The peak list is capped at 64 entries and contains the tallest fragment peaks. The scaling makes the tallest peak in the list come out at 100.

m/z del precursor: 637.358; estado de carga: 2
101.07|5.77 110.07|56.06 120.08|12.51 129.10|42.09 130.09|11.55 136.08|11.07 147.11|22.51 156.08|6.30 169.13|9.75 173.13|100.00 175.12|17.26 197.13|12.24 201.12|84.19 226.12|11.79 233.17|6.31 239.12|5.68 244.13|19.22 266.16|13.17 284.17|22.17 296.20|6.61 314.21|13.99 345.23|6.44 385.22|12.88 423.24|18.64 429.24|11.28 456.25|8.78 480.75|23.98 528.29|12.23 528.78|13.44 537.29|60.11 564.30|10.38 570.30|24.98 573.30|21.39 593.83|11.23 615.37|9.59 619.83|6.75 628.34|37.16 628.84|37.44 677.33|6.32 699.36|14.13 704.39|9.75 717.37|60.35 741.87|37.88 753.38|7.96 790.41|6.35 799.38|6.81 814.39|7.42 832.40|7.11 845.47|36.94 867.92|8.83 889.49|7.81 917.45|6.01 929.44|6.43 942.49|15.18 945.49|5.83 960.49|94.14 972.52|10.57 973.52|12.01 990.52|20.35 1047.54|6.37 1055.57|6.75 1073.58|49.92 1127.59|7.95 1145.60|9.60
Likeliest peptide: SLIDKFNATHK (strong)
Chemical formula: C57H92N16O17; Monoisotopic mass: 1272.6826 Da; Explained intensity: 81%; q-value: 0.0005; Protein match: Bacterial extracellular solute-binding protein (DEACI_1310, A0A8S0XVX2); Organism: Acididesulfobacillus acetoxydans; Observed mass: 1272.701 Da; Cleavage: one end was not made by the enzyme; Residues whose order the peaks leave open: none
Explained peaks: 147.11 is y1, 284.17 is y2, 385.22 is y3, 456.25 is y4, 570.30 is y5, 717.37 is y6, 845.47 is y7, 423.24 is y7++, 960.49 is y8, 480.75 is y8++, 1073.58 is y9, 537.29 is y9++, 593.83 is y10++, 201.12 is b2, 314.21 is b3, 429.24 is b4, 704.39 is b6, 889.49 is b8, 990.52 is b9, 1127.59 is b10, 564.30 is b10++, 129.10 is y1-H2O, 130.09 is y1-NH3, 266.16 is y2-H2O, 699.36 is y6-H2O, 942.49 is y8-H2O, 1055.57 is y9-H2O, 528.29 is y9-H2O++, 528.78 is y9-NH3++, 296.20 is b3-H2O, 972.52 is b9-H2O, 173.13 is a2, 628.34 is precursor-H2O++, 628.84 is precursor-NH3++, 239.12 is internal TH, 244.13 is internal DK, 110.07 is immonium H, 120.08 is immonium F, 973.52 is b9-H2O M+1

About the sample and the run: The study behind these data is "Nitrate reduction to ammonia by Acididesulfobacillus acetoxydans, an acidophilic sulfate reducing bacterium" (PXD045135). Source organism: Acididesulfobacillus acetoxydans. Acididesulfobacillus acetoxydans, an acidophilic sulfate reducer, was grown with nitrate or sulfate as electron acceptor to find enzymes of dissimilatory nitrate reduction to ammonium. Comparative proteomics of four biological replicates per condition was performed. Sample conditions: strain: DSM 29876; material: cells; medium: anoxic basal medium with glycerol and yeast extract; time: mid-exponential phase; treatment: nitrate as electron acceptor (20 mM nitrate). The proteins were cleaved with trypsin. Mass spectrometer Orbitrap Exploris 480, fragmentation HCD.